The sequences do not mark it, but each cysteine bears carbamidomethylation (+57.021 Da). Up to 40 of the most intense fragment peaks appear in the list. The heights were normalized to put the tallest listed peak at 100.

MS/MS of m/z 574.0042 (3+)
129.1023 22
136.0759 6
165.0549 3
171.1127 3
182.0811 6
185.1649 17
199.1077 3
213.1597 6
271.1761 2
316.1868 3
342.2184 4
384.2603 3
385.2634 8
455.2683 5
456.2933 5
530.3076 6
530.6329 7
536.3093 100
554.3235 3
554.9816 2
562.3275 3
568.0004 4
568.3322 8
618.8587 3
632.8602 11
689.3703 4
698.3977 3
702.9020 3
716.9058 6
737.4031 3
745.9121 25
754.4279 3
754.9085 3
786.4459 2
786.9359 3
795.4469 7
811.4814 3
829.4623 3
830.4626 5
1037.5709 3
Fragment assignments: 185.1649 a2, 213.1597 b2, 271.1761 y2-NH3, 342.2184 b6 2+, 455.2683 b8 2+, 456.2933 y4, 536.3093 y14 3+, 568.0004 prec-H2O 3+, 568.3322 prec-NH3 3+, 632.8602 b11 2+, 698.3977 y6, 716.9058 b13 2+, 745.9121 y13-NH3 2+, 754.4279 y13 2+, 786.4459 b14-NH3 2+, 795.4469 y14-NH3 2+, 811.4814 y7, 1037.5709 y9
Top hit: LVSARRPELNQPARL
Certainty: high
Modifications: none | Precursor error: +0.2 ppm | Matched intensity: 67% | Bond coverage: 7 of 14 | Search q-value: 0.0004 | Organism: Homo sapiens | Neutral mass: 1718.991 Da

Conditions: Derived from Homo sapiens. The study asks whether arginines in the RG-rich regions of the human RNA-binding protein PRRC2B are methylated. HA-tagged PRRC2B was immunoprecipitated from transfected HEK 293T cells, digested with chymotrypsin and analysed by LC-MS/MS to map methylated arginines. The sample: strain: HEK 293T; extract: chymotrypsin digest. Proteins were digested with chymotrypsin. The instrument in this experiment was Q Exactive; ions were fragmented by HCD.